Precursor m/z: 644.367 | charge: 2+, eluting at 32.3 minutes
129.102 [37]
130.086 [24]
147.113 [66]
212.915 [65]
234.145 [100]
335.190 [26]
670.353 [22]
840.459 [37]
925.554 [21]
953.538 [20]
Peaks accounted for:
147.113  y(1) +K
234.145  y(2) +S
335.190  y(3) +T
670.353  b(6)
840.459  b(8) +VA
953.538  b(9) +L
129.102  y(1)-H2O
130.086  y(1)-NH3
Top hit: VTTRPDVALTSK
P(correct): 90%
Theoretical neutral mass: 1286.7194 Da | Matched intensity: 79% | Neutral mass: 1286.719 Da | Stretches of unproven order: V1-D6, V7-A8

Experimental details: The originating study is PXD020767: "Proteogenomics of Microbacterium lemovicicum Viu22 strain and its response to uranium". Sample origin: Microbacterium sp. LEw-1055. Proteins separated by SDS-PAGE, bands sliced and digested with trypsin; peptides analysed by nanoLC-MS/MS on a Q Exactive HF with a 180-min gradient. Recorded for this sample: strain: Viu22. Protease: trypsin. What were the spectra measured on? Q Exactive HF.